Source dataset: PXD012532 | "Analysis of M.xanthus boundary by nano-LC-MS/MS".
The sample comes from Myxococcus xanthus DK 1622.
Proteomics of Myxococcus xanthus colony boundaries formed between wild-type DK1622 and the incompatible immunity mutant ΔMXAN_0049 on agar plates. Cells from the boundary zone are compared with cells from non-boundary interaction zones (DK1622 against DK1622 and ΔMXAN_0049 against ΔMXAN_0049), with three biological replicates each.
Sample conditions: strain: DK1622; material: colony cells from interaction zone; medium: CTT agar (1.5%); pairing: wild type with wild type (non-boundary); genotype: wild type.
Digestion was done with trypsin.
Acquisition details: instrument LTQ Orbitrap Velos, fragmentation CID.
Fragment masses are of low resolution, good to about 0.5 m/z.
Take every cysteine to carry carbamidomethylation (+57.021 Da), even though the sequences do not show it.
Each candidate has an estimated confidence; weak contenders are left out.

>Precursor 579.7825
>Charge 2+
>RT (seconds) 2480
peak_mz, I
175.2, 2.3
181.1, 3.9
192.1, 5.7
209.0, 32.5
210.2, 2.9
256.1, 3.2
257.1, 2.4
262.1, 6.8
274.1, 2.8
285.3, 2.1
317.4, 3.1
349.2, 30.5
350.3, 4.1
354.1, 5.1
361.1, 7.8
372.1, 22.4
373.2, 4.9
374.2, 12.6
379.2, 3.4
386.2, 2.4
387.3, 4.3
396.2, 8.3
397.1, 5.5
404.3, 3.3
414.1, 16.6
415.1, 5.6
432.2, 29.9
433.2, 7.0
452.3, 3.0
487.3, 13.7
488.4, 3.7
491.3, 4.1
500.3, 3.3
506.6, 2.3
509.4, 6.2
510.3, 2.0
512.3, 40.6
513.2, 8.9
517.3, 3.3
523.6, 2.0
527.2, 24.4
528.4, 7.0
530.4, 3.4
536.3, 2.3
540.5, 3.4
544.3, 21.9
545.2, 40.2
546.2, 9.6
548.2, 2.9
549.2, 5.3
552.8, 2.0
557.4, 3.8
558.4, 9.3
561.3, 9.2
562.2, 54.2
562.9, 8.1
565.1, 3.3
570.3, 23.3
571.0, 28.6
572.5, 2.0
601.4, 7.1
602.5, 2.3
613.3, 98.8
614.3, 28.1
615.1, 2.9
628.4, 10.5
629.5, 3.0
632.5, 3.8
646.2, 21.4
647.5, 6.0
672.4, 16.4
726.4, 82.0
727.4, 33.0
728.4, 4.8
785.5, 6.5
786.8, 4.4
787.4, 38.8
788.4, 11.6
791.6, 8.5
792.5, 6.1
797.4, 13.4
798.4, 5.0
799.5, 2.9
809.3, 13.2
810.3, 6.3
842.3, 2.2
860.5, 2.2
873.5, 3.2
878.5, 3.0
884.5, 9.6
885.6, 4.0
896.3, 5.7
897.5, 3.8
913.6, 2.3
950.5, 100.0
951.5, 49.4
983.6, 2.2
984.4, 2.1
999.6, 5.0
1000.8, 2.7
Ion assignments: 175.2 (y1 +R), 374.2 (y4 +GAA), 601.4 (y6 +NI), 672.4 (y7 +A), 787.4 (y8 +D), 950.5 (y9 +Y), 544.3 (y10^2 +H), 209.0 (b2 +AH), 372.1 (b3 +Y), 842.3 (b8), 354.1 (b3-H2O), 896.3 (b9-NH3), 181.1 (a2), 487.3 (y5 or b4), 571.0 (precursor-H2O^2), 373.2 (b3 13C), 602.5 (y6 13C), 788.4 (y8 13C), 897.5 (b9-NH3 13C), 951.5 (y9 13C)
Likeliest peptide: AHYDANIGAAR
Confidence: very strong, 99%
Formula: C49H75N17O16; Calculated mass: 1157.5578 Da; Error: -6.3 ppm; Share of listed intensity explained: 31%; Source protein: Peptidase, M16 (Pitrilysin) family (MXAN_1624, Q1DBU7); Protein positions: 223-233